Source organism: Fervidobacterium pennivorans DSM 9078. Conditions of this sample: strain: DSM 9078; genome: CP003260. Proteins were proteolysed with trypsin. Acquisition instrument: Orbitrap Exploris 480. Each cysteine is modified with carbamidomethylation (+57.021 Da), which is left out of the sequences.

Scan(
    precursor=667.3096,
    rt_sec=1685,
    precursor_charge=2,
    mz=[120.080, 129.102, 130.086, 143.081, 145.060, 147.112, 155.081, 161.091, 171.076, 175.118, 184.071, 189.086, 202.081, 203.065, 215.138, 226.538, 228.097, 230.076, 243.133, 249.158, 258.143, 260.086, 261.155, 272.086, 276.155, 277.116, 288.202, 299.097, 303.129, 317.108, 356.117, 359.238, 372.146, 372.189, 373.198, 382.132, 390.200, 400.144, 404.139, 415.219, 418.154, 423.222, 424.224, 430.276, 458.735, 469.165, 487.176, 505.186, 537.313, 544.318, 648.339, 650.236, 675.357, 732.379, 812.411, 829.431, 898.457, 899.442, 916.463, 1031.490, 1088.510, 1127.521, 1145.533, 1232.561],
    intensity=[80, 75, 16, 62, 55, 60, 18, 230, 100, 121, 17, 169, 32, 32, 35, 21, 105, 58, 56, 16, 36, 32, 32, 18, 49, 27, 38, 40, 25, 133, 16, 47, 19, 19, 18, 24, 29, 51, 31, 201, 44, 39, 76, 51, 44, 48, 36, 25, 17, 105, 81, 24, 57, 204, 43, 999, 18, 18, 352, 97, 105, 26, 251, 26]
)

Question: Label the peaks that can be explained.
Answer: 175.118 (y1); 288.202 (y2); 359.238 (y3); 430.276 (y4); 544.318 (y5); 675.357 (y6); 732.379 (y7); 829.431 (y8); 415.219 (y8 2+); 916.463 (y9); 458.735 (y9 2+); 1031.490 (y10); 1088.510 (y11); 1145.533 (y12); 1232.561 (y13); 189.086 (b2); 303.129 (b4); 418.154 (b5); 505.186 (b6); 812.411 (y8-NH3); 898.457 (y9-H2O); 899.442 (y9-NH3); 1127.521 (y12-H2O); 171.076 (b2-H2O); 228.097 (b3-H2O); 400.144 (b5-H2O); 487.176 (b6-H2O); 161.091 (a2); 143.081 (internal AA); 145.060 (internal SG); 155.081 (internal PG); 184.071 (internal SGG-H2O); 202.081 (internal SGG); 203.065 (internal DS); 230.076 (internal GGD); 260.086 (internal GDS); 317.108 (internal SGGD)

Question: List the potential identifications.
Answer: TSGGDSPGMNAAIR
Posterior probability: 0.99
Competing matches: none found

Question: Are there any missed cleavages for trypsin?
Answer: Count: 0.

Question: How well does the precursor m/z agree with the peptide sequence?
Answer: The theoretical value, m/z 667.3119, yields a relative error of -3.4 ppm.

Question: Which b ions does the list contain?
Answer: b2, b4, b5 and b6.

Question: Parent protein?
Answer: ATP-dependent 6-phosphofructokinase (pfkA, H9UET0), residues 8 to 21.